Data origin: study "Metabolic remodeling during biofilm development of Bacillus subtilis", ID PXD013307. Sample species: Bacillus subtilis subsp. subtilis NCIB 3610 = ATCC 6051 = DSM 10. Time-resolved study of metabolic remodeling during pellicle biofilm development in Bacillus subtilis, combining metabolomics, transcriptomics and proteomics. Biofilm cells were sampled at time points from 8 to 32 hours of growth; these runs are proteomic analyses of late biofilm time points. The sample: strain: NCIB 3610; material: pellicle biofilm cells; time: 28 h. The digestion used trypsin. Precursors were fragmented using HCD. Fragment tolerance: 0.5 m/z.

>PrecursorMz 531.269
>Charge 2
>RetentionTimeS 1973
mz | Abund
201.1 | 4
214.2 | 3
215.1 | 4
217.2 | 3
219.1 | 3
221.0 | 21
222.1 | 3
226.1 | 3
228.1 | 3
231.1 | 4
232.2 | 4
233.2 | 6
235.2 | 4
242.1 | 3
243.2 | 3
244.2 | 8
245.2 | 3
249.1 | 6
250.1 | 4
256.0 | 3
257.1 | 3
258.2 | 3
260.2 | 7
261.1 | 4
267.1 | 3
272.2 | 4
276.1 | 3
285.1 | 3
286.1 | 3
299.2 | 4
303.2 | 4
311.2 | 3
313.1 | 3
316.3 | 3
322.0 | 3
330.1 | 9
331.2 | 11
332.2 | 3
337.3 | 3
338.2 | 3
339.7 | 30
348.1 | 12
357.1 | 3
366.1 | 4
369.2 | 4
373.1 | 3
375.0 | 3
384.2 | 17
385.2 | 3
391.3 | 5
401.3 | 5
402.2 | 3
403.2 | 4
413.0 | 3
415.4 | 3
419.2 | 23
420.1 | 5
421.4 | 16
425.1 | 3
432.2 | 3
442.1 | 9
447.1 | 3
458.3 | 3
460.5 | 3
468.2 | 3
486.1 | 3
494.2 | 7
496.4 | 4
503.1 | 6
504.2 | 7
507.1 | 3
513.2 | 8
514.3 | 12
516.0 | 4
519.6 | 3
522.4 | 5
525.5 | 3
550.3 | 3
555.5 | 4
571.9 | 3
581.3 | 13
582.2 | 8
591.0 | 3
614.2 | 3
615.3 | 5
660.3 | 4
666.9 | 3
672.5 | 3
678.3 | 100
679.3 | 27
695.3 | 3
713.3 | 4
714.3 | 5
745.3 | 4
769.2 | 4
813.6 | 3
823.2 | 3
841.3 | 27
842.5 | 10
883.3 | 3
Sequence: GYYPSYALK
Est. probability: 99%
Lower-ranked matches: none found
Modified residues: none
Chemical formula: C52H72N10O14
Calculated mass: 1060.5229 Da
Intensity explained: 45%
Backbone bonds with an ion: 6 of 8
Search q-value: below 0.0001
Protein match: Aryl-phospho-beta-D-glucosidase BglA (bglA, P42973)
Taxon: Bacillus subtilis
Measured neutral mass: 1060.523 Da
Fragment matches:
678.3	y6
339.7	y6²⁺
841.3	y7
679.3	y6 isotope
221.0	b2
384.2	b3
421.4	y7²⁺
581.3	y5
331.2	y3
842.5	y7 isotope
494.2	y4
260.2	y2
366.1	b3-H2O
660.3	y6-H2O
385.2	b3 isotope